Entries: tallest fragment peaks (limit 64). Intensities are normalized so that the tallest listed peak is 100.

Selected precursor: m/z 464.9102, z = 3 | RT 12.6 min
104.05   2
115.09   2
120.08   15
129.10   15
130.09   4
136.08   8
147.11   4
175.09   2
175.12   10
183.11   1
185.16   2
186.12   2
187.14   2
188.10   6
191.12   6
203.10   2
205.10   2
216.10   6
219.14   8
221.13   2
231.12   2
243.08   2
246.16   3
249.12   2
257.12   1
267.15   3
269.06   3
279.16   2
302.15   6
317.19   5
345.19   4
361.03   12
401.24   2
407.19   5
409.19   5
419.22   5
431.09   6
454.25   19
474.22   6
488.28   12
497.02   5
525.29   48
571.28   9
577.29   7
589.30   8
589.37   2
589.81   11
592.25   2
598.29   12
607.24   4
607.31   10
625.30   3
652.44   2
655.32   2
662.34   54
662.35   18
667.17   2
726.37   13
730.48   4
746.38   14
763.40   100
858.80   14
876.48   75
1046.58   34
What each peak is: {"175.12": "y1+", "246.16": "y2+", "317.19": "y3+", "454.25": "y4+", "525.29": "y5+", "662.35": "y6+", "763.40": "y7+", "876.48": "y8+", "488.28": "y9++", "1046.58": "y10+", "216.10": "b2+", "746.38": "y7-NH3+", "188.10": "a2+", "302.15": "int(MAV)", "104.05": "imm M"}
What it could be: {"NTMAVLTHAHAAR": "99%"}
PTMs: none; Formula: C58H97N21O17S; Mass error: -0.3 ppm; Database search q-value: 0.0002; Protein's organism: Chlamydomonas reinhardtii; Observed mass: 1391.709 Da; Order not fixed by the main ion series: N1-T2

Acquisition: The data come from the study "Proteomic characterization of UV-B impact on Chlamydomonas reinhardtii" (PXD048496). organism=Chlamydomonas reinhardtii. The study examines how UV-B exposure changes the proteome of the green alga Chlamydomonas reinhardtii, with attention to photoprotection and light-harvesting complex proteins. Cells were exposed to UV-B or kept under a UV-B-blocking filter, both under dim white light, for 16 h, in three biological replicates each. The sample: material: cells, membrane-enriched pellet; treatment: UV-B; time: 16 h; medium: High Salt Medium. The sample was digested using trypsin. The data come from Q Exactive HF.